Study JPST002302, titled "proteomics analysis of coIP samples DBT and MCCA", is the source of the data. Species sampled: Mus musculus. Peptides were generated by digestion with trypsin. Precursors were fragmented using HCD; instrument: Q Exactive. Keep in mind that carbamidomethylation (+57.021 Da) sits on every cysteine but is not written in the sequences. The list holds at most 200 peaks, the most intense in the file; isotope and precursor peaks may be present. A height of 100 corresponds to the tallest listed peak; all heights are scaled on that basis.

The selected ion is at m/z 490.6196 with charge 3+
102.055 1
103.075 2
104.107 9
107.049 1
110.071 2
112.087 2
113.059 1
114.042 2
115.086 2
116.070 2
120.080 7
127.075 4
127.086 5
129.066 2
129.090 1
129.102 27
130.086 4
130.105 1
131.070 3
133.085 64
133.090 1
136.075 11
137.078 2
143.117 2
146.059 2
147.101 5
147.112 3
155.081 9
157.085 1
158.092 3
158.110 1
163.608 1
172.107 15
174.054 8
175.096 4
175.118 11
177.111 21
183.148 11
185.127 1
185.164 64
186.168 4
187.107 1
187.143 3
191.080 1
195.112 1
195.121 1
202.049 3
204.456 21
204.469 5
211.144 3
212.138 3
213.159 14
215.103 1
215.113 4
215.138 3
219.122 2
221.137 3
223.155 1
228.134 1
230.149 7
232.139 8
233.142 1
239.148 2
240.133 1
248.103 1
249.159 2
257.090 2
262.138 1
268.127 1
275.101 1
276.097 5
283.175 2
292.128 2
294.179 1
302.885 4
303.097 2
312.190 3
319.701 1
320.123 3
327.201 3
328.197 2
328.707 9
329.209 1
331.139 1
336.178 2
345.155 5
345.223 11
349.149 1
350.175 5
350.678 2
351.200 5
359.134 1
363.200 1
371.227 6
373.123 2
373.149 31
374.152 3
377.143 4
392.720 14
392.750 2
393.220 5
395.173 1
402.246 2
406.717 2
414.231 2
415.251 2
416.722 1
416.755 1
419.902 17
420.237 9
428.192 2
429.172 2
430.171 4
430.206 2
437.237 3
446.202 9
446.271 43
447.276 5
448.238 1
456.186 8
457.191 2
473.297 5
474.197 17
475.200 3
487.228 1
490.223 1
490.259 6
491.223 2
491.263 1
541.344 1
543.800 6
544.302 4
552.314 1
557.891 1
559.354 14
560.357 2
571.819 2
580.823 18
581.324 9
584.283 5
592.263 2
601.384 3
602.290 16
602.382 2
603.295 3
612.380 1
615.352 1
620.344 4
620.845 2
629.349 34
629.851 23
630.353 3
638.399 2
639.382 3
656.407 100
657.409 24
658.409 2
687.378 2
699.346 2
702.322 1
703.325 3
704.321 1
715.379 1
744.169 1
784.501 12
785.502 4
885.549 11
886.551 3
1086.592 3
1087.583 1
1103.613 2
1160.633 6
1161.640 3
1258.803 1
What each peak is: y6 (656.407) | a2 (185.164) | y4 (446.271) | y11^2+ (629.349) | int. PGW(+31.99) (373.149) | y6 M+1 (657.409) | y11^2+ M+1 (629.851) | y10^2+ (580.823) | y11^3+ (419.902) | int. PGW(+31.99)T (474.197) | int. PGW(+31.99)TK (602.290) | b2 (213.159) | y5 (559.354) | y7 (784.501) | y3 (345.223) | y1 (175.118) | y8 (885.549) | int. PI-CO (183.148) | y10^2+ M+1 (581.324) | y6^2+ (328.707) | y11^3+ M+1 (420.237) | int. PG (155.081) | y2 (232.139) | int. TK (230.149) | y10 (1160.633) | y9-NH3^2+ (543.800) | int. GW(+31.99) (276.097) | y4 M+1 (447.276) | int. PG-CO (127.086) | y7 M+1 (785.502) | int. GW(+31.99)T (377.143) | a2 M+1 (186.168) | y2-NH3 (215.113) | y11-H2O^2+ (620.344) | y9-NH3^2+ M+1 (544.302) | int. IT (215.138) | int. PGW(+31.99)T M+1 (475.200) | int. TK-H2O (212.138) | int. IT-CO (187.143) | int. PGW(+31.99) M+1 (374.152) | y8 M+1 (886.551) | y11^2+ M+2 (630.353) | int. PI (211.144) | int. PGW(+31.99)TK M+1 (603.295) | int. PIT (312.190) | y6-NH3 (639.382) | y1-NH3 (158.092) | y9-NH3 (1086.592) | y10 M+1 (1161.640) | int. TKP (327.201) | int. W(+31.99)T (320.123) | y3-NH3 (328.197) | y10-H2O^2+ (571.819) | y11-H2O^2+ M+1 (620.845) | y5 M+1 (560.357) | y9 (1103.613) | int. W(+31.99)T-CO (292.128) | y7^2+ (392.750) | y6 M+2 (658.409) | y6-H2O (638.399) | imm(R-NH3) (112.087) | int. PGW(+31.99)TKP (699.346) | int. GW(+31.99)T-H2O (359.134) | int. PIT-H2O (294.179) | y6^2+ M+1 (329.209) | y5-H2O (541.344) | y2 M+1 (233.142) | int. GW(+31.99)-CO (248.103) | y9^2+ (552.314) | y6-H2O^2+ (319.701)
Potential peptides:
#1 LVPGW(+31.99)TKPITIGR (confidence 90%)
Modifications: dioxidation on W5
Theoretical neutral mass: 1468.8402 Da
Error: -2.2 ppm
Matched intensity: 62%
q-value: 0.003
From protein: Isocitrate dehydrogenase [NADP], mitochondrial (Idh2, P54071)
Residues the ladder does not order: L1-V2